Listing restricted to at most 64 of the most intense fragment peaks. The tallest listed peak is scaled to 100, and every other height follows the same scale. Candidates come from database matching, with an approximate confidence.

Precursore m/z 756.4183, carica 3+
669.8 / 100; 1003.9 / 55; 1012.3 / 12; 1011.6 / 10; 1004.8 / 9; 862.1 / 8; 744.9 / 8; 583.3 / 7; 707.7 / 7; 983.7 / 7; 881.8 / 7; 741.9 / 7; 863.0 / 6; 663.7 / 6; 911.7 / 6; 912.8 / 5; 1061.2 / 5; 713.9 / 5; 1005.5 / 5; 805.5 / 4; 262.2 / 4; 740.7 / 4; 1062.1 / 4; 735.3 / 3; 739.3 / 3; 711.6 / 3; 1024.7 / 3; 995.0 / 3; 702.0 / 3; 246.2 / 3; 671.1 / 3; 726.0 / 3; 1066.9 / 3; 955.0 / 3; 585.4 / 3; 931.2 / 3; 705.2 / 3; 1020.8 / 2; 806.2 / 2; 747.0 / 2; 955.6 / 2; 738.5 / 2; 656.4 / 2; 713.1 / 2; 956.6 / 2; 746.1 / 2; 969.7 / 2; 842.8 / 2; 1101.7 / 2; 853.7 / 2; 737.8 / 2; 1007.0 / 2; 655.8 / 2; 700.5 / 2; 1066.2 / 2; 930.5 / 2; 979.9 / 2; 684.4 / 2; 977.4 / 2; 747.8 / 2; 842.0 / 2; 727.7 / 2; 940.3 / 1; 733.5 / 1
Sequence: FNPSVLK[Carbamidomethyl]DSALSTHKPIEVK
Assignment confidence: 40%
Close rivals: FNPSVLKD[Carbamidomethyl]SALSTHKPIEVK (25%); FNPSVLKDSALSTH[Carbamidomethyl]KPIEVK (5%)
Too few site-determining ions to place the modification firmly.
Precursor neutral mass: 2266.233 Da
Peak annotations, taking the likeliest candidate:
669.8,y18^3+
1003.9,y18^2+
1011.6,b18^2+
862.1,y15^2+
911.7,y16^2+
805.5,y14^2+
262.2,b2
246.2,y2
955.0,y17^2+
585.4,y5

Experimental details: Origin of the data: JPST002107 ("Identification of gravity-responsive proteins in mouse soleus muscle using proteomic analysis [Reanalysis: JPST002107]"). Species: Mus musculus. The sample: strain: C57BL/6J; material: soleus muscle; treatment: hypergravity. Cleaved with trypsin. The instrument was LTQ Orbitrap Elite. The fragment scans are low resolution (about ±0.5 m/z).